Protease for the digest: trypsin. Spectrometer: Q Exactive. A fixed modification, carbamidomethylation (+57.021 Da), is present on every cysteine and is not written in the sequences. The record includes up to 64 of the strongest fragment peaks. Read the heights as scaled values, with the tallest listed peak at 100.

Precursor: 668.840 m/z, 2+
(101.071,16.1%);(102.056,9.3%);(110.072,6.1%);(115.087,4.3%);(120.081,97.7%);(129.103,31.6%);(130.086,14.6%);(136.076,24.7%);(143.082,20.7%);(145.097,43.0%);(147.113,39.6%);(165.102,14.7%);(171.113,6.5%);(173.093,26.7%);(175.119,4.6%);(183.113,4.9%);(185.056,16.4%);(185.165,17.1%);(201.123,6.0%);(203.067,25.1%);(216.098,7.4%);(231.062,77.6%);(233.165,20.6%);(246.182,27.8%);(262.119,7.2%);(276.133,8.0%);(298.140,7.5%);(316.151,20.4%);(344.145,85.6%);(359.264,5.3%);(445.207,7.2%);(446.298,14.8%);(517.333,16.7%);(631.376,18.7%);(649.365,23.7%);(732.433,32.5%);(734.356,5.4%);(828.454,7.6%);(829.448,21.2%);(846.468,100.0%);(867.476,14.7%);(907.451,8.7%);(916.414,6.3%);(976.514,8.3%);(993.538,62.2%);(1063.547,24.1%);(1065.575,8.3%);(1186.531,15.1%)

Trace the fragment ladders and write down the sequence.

Charge 2+ and m/z 668.840 put the neutral mass of the precursor at 1335.665 Da.

y series, C-terminal residue first, counted from water plus a proton (19.018):
y1 147.113: +128.095 = K
y2 246.182: +99.069 = V
y3 359.264: +113.082 = L/I
y4 446.298: +87.034 = S
y5 517.333: +71.035 = A
y6 631.376: +114.043 = N
y8 846.468: +215.092 = a gap, perhaps N + T, or Q + S
y9 993.538: +147.070 = F
Last y ion to whole peptide (MH+): 343.13 = a stretch that the mass alone does not identify

b ladder from the N-terminus, baseline proton = 1.007:
b2 231.062: +230.055 = a gap consistent with D + D
b3 344.145: +113.083 = L/I

Partial sequence: (230.055 Da)LF(215.092 Da)NASLVK. Read L as L or I.

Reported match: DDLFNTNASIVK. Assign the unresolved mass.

The gap of 230.055 is DD, calculated 230.054.
The gap of 215.092 is NT, calculated 215.091.
Whole peptide: calculated 1335.667 Da, measured 1335.665.

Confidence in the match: 99%
Ions assigned:
120.081	Imm-F
129.103	y1-H2O
130.086	y1-NH3
147.113	y1
183.113	int. SI-H2O
201.123	int. SI
203.067	a2
216.098	int. NT
231.062	b2
246.182	y2
262.119	int. FN
316.151	a3
344.145	b3
359.264	y3
446.298	y4
517.333	y5
631.376	y6
828.454	y8-H2O
829.448	y8-NH3
846.468	y8
976.514	y9-NH3
993.538	y9